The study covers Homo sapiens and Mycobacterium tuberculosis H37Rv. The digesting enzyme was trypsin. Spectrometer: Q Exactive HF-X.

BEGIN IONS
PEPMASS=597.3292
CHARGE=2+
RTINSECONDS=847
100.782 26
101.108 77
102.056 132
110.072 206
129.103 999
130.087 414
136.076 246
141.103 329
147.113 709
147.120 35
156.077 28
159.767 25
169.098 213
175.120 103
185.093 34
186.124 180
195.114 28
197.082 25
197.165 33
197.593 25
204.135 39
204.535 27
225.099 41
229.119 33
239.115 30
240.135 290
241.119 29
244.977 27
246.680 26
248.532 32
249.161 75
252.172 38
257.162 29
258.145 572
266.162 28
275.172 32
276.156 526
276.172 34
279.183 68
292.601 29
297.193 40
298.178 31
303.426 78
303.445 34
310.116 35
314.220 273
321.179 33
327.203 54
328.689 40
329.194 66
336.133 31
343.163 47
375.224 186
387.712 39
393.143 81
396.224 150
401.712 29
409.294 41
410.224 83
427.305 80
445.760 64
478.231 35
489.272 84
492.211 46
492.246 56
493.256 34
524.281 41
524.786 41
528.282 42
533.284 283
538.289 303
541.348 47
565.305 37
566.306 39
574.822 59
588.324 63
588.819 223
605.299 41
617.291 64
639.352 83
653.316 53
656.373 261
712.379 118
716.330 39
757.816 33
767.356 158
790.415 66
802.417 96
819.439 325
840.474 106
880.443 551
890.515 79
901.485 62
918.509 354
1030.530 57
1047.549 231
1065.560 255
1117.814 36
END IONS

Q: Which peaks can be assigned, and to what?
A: 147.113 [y1] | 276.156 [y2] | 375.224 [y3] | 538.289 [y4] | 653.316 [y5] | 767.356 [y6] | 880.443 [y7] | 1065.560 [y8] | 533.284 [y8++] | 314.220 [b2] | 427.305 [b3] | 541.348 [b4] | 656.373 [b5] | 328.689 [b5++] | 819.439 [b6] | 410.224 [b6++] | 918.509 [b7] | 1047.549 [b8] | 524.281 [b8++] | 129.103 [y1-H2O] | 130.087 [y1-NH3] | 258.145 [y2-H2O] | 297.193 [b2-NH3] | 409.294 [b3-H2O] | 639.352 [b5-NH3] | 802.417 [b6-NH3] | 401.712 [b6-NH3++] | 901.485 [b7-NH3] | 1030.530 [b8-NH3] | 101.108 [a1] | 890.515 [a7] | 588.324 [precursor-H2O++] | 588.819 [precursor-NH3++] | 229.119 [internal VE] | 343.163 [internal IND] | 393.143 [internal NDY] | 492.211 [internal NDYV] | 528.282 [internal K(+57.02)IND] | 102.056 [imm E] | 136.076 [imm Y] | 524.786 [b8++ 13C]

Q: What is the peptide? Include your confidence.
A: KK(+57.02)INDYVEK, 90%

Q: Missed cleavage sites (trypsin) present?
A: n = 1; after K1.

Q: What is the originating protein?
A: Alpha-1-antiproteinase (SERPINA1, P34955, Bos taurus), residues 177 to 185.